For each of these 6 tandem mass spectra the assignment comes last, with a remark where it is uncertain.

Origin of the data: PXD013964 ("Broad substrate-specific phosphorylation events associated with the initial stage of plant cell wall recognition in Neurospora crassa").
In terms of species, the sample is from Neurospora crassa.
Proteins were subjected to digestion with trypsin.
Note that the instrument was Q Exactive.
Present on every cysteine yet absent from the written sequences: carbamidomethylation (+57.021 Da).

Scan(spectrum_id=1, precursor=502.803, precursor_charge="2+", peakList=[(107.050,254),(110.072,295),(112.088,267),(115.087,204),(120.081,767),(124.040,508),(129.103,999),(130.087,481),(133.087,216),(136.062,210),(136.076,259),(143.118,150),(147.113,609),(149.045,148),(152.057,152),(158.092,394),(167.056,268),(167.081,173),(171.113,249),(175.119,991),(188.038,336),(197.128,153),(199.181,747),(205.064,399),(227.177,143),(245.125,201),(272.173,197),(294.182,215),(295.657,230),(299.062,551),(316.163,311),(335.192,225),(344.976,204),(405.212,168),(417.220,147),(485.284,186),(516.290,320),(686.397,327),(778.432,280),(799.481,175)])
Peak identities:
| m/z | ion |
|---|---|
| 147.113 | y1 +K |
| 335.192 | y3 +ST |
| 778.432 | y8 |
| 227.177 | b2 +IL |
| 129.103 | y1-H2O |
| 130.087 | y1-NH3 |
| 199.181 | a2 |
Best match: ILSGTVVSTK, probability 90%
Protein's organism: Neurospora crassa
Observed mass: 1003.591 Da
Order not fixed by the main ion series: S3-V7, S8-T9

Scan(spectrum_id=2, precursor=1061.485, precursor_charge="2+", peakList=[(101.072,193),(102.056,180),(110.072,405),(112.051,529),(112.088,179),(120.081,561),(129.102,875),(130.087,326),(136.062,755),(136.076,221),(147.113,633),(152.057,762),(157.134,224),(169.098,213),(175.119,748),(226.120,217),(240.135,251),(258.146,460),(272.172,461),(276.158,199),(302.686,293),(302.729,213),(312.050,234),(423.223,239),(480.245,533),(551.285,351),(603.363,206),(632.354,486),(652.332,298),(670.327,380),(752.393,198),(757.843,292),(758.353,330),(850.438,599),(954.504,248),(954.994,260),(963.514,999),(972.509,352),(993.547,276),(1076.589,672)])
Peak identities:
| m/z | ion |
|---|---|
| 147.113 | y1 +K |
| 276.158 | y2 +E |
| 423.223 | y3 +F |
| 480.245 | y4 +G |
| 551.285 | y5 +A |
| 652.332 | y6 +T |
| 850.438 | y8 +PT |
| 129.102 | y1-H2O |
| 130.087 | y1-NH3 |
| 258.146 | y2-H2O |
| 670.327 | b8-H3PO4 |
| 993.547 | b11-H3PO4 |
| 102.056 | immonium E |
| 112.088 | immonium R-NH3 |
| 120.081 | immonium F |
Best match: TGST(ph)AGGRPIIT(ph)PTTAGFEK, probability 35% or T(ph)GSTAGGRPIIT(ph)PTTAGFEK, probability 30% or TGS(ph)TAGGRPIIT(ph)PTTAGFEK, probability 25%
Too few site-determining ions to place the modification firmly.
Protein's organism: Neurospora crassa
Observed mass: 2120.955 Da

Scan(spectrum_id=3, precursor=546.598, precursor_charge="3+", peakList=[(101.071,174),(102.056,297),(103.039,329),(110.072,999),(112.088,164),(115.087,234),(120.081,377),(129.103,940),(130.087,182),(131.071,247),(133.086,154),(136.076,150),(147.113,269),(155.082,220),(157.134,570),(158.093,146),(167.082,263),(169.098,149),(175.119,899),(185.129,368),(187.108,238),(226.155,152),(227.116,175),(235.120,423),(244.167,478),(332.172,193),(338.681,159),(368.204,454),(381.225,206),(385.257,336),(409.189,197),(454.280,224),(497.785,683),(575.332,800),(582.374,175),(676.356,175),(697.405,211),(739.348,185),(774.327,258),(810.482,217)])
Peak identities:
| m/z | ion |
|---|---|
| 147.113 | y1 +K |
| 244.167 | y2 +P |
| 381.225 | y3 +H |
| 575.332 | y5 +PP |
| 129.103 | y1-H2O |
| 130.087 | y1-NH3 |
| 226.155 | y2-H2O |
| 368.204 | b4-H3PO4 |
| 774.327 | b8-H2O |
| 332.172 | PPH internal |
| 102.056 | immonium E |
| 110.072 | immonium H |
| 112.088 | immonium R-NH3 |
Best match: ARAS(ph)PAGTAAEPPHPK, probability 90%
Protein's organism: Neurospora crassa
Observed mass: 1636.772 Da
Order not fixed by the main ion series: A1-E11

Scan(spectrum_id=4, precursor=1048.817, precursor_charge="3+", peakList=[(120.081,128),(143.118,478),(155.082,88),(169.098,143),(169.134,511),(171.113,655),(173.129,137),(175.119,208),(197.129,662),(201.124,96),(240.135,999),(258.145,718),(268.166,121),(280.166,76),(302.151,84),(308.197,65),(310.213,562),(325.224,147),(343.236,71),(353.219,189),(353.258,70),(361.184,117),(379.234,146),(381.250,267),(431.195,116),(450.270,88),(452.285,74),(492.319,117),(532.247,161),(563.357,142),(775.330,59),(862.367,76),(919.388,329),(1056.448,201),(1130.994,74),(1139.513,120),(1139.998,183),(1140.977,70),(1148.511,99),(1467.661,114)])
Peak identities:
| m/z | ion |
|---|---|
| 175.119 | y1 +R |
| 361.184 | y3 +GE |
| 532.247 | y5 +GN |
| 775.330 | y7 +NE |
| 862.367 | y8 +S |
| 919.388 | y9 +G |
| 1056.448 | y10 +H |
| 1467.661 | y14 |
| 171.113 | b2 +AV |
| 258.145 | b3 +S |
| 1148.511 | y23-H3PO4²⁺ |
| 240.135 | b3-H2O |
| 353.219 | b4-H2O |
| 450.270 | b5-H2O |
| 143.118 | a2 |
| 155.082 | PG internal |
| 169.098 | AP internal |
| 169.134 | PV-CO internal |
| 173.129 | SL-CO internal |
| 197.129 | PV internal |
| 201.124 | SL internal |
| 302.151 | PGF internal |
| 310.213 | LPV internal |
| 381.250 | PVLA internal |
| 431.195 | PGFE internal |
| 120.081 | immonium F |
Best match: AVSLPVLAPGFENGGTS(ph)PNSLHGSNEGNGER, probability 75% or AVSLPVLAPGFENGGT(ph)SPNSLHGSNEGNGER, probability 10%
Too few site-determining ions to place the modification firmly.
Protein's organism: Neurospora crassa
Observed mass: 3143.429 Da

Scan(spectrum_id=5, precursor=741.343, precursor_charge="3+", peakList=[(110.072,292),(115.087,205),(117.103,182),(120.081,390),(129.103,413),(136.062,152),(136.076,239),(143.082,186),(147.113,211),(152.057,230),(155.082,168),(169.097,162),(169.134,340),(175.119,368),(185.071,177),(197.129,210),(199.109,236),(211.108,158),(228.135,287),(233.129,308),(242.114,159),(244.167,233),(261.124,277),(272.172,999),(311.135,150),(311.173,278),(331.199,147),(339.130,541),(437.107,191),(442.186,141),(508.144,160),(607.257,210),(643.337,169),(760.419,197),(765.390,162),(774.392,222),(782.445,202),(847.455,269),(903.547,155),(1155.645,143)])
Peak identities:
| m/z | ion |
|---|---|
| 147.113 | y1 +K |
| 244.167 | y2 +P |
| 331.199 | y3 +S |
| 760.419 | y8 |
| 847.455 | y9 +S |
| 437.107 | b4 |
| 508.144 | b5 +A |
| 129.103 | y1-H2O |
| 1155.645 | y12-H2O |
| 339.130 | b4-H3PO4 |
| 311.173 | PVN internal |
Best match: (pyro)-QS(ph)SAAGQAGMPVNLSGTGLTSPK, probability 55% or (pyro)-QSS(ph)AAGQAGMPVNLSGTGLTSPK, probability 35%
Too few site-determining ions to place the modification firmly.
Protein's organism: Neurospora crassa
Observed mass: 2221.007 Da

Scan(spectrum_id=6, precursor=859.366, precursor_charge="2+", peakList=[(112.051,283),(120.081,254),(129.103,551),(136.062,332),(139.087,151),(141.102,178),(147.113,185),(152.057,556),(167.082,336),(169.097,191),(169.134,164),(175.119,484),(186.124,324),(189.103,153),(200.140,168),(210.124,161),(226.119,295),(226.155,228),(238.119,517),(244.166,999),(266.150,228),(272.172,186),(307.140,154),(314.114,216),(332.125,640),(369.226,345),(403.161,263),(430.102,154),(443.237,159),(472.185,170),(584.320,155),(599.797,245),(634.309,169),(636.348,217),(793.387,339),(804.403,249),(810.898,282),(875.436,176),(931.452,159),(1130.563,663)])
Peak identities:
| m/z | ion |
|---|---|
| 175.119 | y1 +R |
| 272.172 | y2 +P |
| 369.226 | y3 +P |
| 584.320 | y6 +AGS |
| 804.403 | y8 +GY |
| 875.436 | y9 +A |
| 1130.563 | y12 +PGT |
| 430.102 | b3 +S(ph)FD |
| 332.125 | b3-H3PO4 |
| 403.161 | b4-H3PO4 |
| 120.081 | immonium F |
Best match: S(ph)FDASPGTAGYAGSPPR, probability 98%
Protein's organism: Neurospora crassa
Observed mass: 1716.717 Da
Order not fixed by the main ion series: S1-D3, A4-S5, P6-T8, G10-Y11, A12-S14